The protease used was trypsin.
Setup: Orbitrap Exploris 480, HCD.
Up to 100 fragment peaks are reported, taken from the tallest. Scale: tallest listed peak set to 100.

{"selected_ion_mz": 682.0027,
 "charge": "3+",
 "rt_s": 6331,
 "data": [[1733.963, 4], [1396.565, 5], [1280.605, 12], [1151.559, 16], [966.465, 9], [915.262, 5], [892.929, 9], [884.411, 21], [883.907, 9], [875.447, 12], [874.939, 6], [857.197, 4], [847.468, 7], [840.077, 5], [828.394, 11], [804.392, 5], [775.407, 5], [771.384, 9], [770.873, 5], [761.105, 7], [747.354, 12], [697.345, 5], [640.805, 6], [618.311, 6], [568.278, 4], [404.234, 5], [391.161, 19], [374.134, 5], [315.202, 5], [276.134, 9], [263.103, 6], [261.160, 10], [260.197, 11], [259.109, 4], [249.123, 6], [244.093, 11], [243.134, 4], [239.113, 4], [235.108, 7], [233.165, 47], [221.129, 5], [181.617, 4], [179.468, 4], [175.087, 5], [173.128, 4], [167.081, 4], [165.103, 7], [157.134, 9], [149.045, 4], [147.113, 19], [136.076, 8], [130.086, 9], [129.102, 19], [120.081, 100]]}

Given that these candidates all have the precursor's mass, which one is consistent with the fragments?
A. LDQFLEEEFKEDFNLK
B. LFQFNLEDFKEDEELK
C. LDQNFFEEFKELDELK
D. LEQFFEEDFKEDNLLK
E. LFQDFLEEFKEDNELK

Select E (LFQDFLEEFKEDNELK). b and y ions with a match: 4 for A, 4 for B, 4 for C, 3 for D and 10 for E.

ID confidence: 99%
Ions assigned:
mz,ion
120.08,imm F
233.17,a2
391.16,int FQD
129.10,y1-H2O
147.11,y1
1151.56,y9
875.45,y7
1280.61,y10
747.35,y6
244.09,int QD
260.20,y2
261.16,b2
276.13,int FQ
130.09,y1-NH3
883.91,b14-H2O++
235.11,int DF-CO
618.31,y5
263.10,int DF
640.81,y10++
697.35,y11++
243.13,int LE